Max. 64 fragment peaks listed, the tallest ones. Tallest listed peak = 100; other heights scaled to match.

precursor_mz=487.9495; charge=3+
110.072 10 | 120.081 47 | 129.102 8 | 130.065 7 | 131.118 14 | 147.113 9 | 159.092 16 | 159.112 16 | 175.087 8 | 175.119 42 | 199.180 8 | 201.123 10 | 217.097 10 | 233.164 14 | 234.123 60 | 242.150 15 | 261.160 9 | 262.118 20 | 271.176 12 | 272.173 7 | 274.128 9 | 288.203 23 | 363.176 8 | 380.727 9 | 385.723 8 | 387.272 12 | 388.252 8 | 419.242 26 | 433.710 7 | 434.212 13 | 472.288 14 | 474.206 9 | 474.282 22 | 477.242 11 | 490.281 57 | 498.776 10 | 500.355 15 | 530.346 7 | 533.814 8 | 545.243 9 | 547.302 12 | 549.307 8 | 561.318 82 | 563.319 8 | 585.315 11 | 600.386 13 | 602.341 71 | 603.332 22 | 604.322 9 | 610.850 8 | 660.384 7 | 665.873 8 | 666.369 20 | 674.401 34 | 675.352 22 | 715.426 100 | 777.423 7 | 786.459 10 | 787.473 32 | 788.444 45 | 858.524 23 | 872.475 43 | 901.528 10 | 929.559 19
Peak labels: 175.119 y1 | 288.203 y2 | 419.242 y3 | 490.281 y4 | 561.318 y5 | 674.401 y6 | 858.524 y8 | 929.559 y9 | 533.814 y10²⁺ | 610.850 y12²⁺ | 242.150 b2 | 604.322 b6 | 675.352 b7 | 788.444 b8 | 901.528 b9 | 602.341 y12-NH3²⁺ | 666.369 y13-NH3²⁺ | 385.723 b8-H2O²⁺ | 271.176 a3 | 363.176 int GPHA | 110.072 imm(H)
Peptide matches:
* LQGPHAALLAAMLR: almost certain, 99%
Molecular formula: C65H112N20O16S
Monoisotopic mass: 1460.8286 Da
Error: -1.3 ppm
From protein: Polyamine deacetylase HDAC10 (HDAC10, Q969S8)
Residues: 585-598
Taxon: Homo sapiens
Observed mass: 1460.827 Da
Residues whose order the peaks leave open: L1-Q2, G3-P4

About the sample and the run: Sample: Homo sapiens. Fragmentation: HCD.